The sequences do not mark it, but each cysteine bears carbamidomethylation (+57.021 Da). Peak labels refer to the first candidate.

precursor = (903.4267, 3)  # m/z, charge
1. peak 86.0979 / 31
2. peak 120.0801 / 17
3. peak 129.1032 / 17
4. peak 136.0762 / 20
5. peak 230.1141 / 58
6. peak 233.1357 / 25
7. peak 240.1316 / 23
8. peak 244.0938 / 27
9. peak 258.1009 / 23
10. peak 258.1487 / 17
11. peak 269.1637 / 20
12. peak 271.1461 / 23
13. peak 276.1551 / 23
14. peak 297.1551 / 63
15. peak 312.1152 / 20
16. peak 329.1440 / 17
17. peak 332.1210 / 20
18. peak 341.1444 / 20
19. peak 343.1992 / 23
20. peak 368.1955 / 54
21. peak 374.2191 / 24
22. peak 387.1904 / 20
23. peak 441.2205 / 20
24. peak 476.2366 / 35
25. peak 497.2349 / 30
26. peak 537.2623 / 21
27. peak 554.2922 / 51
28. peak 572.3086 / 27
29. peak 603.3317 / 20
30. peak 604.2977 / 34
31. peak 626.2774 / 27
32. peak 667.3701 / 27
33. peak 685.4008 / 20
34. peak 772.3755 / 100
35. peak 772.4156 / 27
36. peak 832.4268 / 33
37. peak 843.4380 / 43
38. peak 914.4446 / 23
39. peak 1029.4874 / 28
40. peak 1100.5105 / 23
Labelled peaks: y2 = 276.1551 | y4 = 476.2366 | y5 = 604.2977 | y7 = 772.3755 | y9 = 914.4446 | y10 = 1029.4874 | y11 = 1100.5105 | b2 = 230.1141 | b6 = 572.3086 | b7 = 685.4008 | b8 = 832.4268 | y1-H2O = 129.1032 | y2-H2O = 258.1487 | y3-H2O = 387.1904 | b6-H2O = 554.2922 | b7-H2O = 667.3701 | internal ADG = 244.0938 | internal PAQ = 297.1551 | internal QAE = 329.1440 | internal TGAL = 343.1992 | internal APAQ = 368.1955 | internal PAQAE = 497.2349 | internal PAQAEE = 626.2774 | Imm-L/I = 86.0979 | Imm-F = 120.0801
Peptide call: TQTGALIM[Oxidation]IFDSADGAADAAPAQAEEK (fairly confident)
Modified residues: oxidation on M8
Error: -2.4 ppm
Neutral mass: 2707.258 Da

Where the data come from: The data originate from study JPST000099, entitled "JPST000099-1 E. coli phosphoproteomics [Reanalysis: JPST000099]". Taxon: Escherichia coli. Recorded for this sample: extract: phosphopeptide enrichment. Digestion enzyme: trypsin. Measured on TripleTOF 5600.